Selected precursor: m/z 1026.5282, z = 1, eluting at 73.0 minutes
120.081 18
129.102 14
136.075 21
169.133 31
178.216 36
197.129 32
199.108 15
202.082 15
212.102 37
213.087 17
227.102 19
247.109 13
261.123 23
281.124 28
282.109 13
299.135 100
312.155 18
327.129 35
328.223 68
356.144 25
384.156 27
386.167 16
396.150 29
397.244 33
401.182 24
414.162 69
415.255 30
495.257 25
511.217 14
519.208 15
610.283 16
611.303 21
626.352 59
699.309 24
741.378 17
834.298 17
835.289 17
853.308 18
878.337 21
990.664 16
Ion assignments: 328.22: y3+ +PVL; 415.26: y4+ +S; 626.35: y6+ +PN; 741.38: y7+ +D; 401.18: b3+ +WVD; 699.31: b6+ +PNS; 397.24: y4-H2O+; 281.12: internal-PNS-H2O; 299.14: internal-PNS; 312.16: internal-VDP; 327.13: internal-DPN; 414.16: internal-DPNS; 495.26: internal-PNSPV
Proposed peptide: WVDPNSPVL [0.98]
Chemical formula: C48H71N11O14
Precursor error: +2.7 ppm
Intensity explained: 49%
Cleavages seen: 4 of 8
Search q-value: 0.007
Residues whose order the peaks leave open: W1-V2, P4-N5, P7-L9

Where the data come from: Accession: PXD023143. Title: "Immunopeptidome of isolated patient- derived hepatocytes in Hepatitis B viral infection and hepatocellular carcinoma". The sample analysed here came from Homo sapiens. The sample: extract: HLA-I bound peptides (immunoprecipitation). Enzyme: none (no digestion step). Mass spectrometer: Orbitrap Fusion Lumos. Fragmentation method: HCD.